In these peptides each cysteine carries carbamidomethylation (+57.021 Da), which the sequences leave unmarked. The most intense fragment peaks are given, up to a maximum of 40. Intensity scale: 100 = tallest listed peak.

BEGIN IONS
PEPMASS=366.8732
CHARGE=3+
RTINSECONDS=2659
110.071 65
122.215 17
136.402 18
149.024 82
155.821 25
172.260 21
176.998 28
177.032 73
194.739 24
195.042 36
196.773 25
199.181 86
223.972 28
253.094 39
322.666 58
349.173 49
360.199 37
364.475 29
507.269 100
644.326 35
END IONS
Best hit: ILLDHFANR (45%); else LLLDHFANR (45%)
Leucine and isoleucine cannot be told apart here.
Measured neutral mass: 1097.598 Da
Fragment ions under the best match: immonium H at 110.071; a2 at 199.181; DH internal at 253.094; y5²⁺ at 322.666; y3 at 360.199; y4 at 507.269; y5 at 644.326

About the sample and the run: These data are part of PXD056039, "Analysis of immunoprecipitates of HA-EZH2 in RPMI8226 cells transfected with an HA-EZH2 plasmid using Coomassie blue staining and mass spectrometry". Sample from Homo sapiens. Sample details: strain: RPMI8226; material: myeloma cell line immunoprecipitate; genotype: transfected with HA-EZH2 plasmid; treatment: anti-HA immunoprecipitation (bait HA-EZH2); extract: anti-HA immunoprecipitate, SDS-PAGE gel band, trypsin digest. The protein sample was treated with trypsin for digestion. Recorded with HCD fragmentation (instrument: LTQ Orbitrap).